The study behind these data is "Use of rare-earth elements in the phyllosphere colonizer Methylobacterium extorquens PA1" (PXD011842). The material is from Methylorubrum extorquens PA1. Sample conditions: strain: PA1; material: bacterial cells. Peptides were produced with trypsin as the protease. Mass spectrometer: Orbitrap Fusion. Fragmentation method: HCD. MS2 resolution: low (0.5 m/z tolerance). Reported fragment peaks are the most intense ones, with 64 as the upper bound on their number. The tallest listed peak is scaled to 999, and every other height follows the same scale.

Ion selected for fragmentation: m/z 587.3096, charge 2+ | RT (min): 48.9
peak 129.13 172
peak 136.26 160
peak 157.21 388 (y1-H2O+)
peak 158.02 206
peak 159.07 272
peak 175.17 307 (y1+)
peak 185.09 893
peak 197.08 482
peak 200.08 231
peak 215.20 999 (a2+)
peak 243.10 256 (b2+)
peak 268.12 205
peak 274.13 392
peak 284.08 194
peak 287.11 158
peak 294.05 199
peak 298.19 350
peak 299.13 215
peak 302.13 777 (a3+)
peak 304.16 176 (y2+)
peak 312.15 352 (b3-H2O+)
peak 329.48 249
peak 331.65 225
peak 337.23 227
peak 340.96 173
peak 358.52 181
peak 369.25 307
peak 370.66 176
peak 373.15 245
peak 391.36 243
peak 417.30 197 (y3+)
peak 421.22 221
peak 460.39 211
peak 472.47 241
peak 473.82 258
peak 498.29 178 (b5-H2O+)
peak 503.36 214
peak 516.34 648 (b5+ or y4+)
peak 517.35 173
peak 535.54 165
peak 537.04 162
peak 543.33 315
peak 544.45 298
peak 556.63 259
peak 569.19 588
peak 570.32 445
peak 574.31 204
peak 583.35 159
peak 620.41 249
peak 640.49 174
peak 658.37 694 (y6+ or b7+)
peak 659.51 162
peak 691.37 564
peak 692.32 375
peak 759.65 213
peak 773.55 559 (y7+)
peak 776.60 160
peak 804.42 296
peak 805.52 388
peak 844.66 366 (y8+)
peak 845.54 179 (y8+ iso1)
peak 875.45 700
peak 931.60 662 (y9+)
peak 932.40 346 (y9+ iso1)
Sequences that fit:
1) ELSADAAVLER, 99%
Chemical formula: C49H84N14O19; Monoisotopic mass: 1172.6037 Da; Mass error: +0.8 ppm; Share of listed intensity explained: 35%; Cleavages seen: 6 of 10; Protein's organism: Methylorubrum extorquens; Observed mass: 1172.605 Da; Stretches of unproven order: E1-L2, D5-V8